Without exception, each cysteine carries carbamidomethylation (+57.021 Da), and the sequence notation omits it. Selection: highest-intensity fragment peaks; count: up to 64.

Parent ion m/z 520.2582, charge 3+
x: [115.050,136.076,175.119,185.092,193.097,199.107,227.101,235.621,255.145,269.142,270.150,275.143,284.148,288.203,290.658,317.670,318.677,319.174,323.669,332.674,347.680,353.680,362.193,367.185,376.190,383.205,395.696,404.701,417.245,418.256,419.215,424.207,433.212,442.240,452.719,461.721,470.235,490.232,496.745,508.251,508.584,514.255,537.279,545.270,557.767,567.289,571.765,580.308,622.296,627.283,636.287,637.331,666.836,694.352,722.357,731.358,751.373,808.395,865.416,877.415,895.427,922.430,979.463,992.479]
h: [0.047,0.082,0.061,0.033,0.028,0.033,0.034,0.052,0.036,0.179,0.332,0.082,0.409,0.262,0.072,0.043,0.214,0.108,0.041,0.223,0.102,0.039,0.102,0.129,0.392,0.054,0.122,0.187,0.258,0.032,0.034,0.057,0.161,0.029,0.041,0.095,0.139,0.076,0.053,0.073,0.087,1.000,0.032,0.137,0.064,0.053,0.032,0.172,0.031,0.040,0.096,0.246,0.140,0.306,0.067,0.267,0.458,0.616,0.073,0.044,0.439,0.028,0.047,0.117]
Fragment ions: 175.119 -> y1 +R, 288.203 -> y2 +L, 417.245 -> y3 +E, 580.308 -> y4 +Y, 290.658 -> y4++, 637.331 -> y5 +G, 694.352 -> y6 +G, 347.680 -> y6++, 895.427 -> y9 +SGG, 992.479 -> y10 +P, 496.745 -> y10++, 545.270 -> y11++ +P, 666.836 -> y13++ +RS, 731.358 -> y14++ +E, 227.101 -> b2 +PE, 383.205 -> b3 +R, 470.235 -> b4 +S, 235.621 -> b4++, 567.289 -> b5 +P, 284.148 -> b5++, 332.674 -> b6++ +P, 751.373 -> b7 +S, 376.190 -> b7++, 808.395 -> b8 +G, 404.701 -> b8++, 865.416 -> b9 +G, 433.212 -> b9++, 922.430 -> b10 +G, 461.721 -> b10++, 979.463 -> b11 +G, 490.232 -> b11++, 571.765 -> b12++ +Y, 636.287 -> b13++ +E, 877.415 -> y9-H2O, 722.357 -> y14-H2O++, 275.143 -> b5-H2O++, 323.669 -> b6-H2O++, 367.185 -> b7-H2O++, 395.696 -> b8-H2O++, 424.207 -> b9-H2O++, 452.719 -> b10-H2O++, 627.283 -> b13-H2O++, 199.107 -> a2, 442.240 -> a4, 514.255 -> prec-H2O+++, 115.050 -> internal GG, 185.092 -> internal SP, 136.076 -> Imm-Y
Plausible peptides:
* PERSPPSGGGGYELR (firm)
PTMs: none; Formula: C66H103N21O23; Precursor error: -0.5 ppm; Explained intensity: 84%; Backbone bonds with an ion: 14 of 14; Observed mass: 1557.753 Da

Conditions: Experimental condition: run type: standard. Which fragmentation method? HCD. Sample: chemically synthesised peptides.